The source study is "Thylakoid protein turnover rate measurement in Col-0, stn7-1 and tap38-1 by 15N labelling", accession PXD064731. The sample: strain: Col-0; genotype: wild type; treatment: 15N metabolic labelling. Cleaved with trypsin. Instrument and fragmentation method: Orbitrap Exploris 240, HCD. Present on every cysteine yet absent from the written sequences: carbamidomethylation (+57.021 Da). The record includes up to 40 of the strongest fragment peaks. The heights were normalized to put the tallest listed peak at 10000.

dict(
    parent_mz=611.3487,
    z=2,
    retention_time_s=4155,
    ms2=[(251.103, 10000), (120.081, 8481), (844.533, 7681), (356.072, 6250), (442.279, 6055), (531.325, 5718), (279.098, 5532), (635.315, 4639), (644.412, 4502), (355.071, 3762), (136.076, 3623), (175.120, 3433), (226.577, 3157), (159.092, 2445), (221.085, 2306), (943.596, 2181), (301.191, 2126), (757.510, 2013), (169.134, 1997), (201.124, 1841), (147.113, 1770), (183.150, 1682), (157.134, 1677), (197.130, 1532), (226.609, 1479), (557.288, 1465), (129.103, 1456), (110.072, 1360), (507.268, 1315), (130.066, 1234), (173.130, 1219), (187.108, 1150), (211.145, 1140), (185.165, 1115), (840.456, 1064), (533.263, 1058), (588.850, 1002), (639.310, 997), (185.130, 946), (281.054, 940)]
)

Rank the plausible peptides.
  DYVSLLGVSLR: 99%

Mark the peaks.
136.076 -> immonium Y; 175.120 -> y1; 251.103 -> a2; 279.098 -> b2; 531.325 -> y5; 644.412 -> y6; 844.533 -> y8; 943.596 -> y9